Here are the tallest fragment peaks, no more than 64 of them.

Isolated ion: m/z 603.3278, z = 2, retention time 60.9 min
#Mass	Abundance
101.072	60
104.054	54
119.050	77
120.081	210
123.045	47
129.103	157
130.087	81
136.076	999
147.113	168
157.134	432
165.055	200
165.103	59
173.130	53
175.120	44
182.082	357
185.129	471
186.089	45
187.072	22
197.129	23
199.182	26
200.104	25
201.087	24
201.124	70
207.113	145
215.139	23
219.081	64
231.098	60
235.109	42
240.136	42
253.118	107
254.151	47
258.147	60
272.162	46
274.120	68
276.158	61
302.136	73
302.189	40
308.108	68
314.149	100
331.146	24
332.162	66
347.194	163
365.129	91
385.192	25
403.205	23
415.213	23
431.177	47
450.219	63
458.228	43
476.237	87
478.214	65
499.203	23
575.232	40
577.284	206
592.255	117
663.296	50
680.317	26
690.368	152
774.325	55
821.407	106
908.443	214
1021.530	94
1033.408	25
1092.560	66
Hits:
  IALSMITEAEK - 99%
Error: +3.1 ppm | Bonds covered: 10 of 10 | Order not shown by the fragments: none
Peak labels: b2 (185.13), a2 (157.13), y8 (908.44), y5 (577.28), y1 (147.11), y3 (347.19), y1-H2O (129.10), y6 (690.37), y7 (821.41), y9 (1021.53), y4 (476.24), y1-NH3 (130.09), int(TEA) (302.14), int(LSM) (332.16), y10 (1092.56), y2 (276.16), y2-H2O (258.15), Imm-M (104.05), int(TEAE) (431.18), int(ALS-H2O) (254.15), int(ALS) (272.16), y4-H2O (458.23), int(ALSM) (403.21)

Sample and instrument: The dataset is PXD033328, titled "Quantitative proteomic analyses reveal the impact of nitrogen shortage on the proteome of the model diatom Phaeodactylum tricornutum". Taxon: Phaeodactylum tricornutum. The peptides result from digestion with trypsin. Mass spectrometer: Q Exactive HF. Fragmentation method: HCD.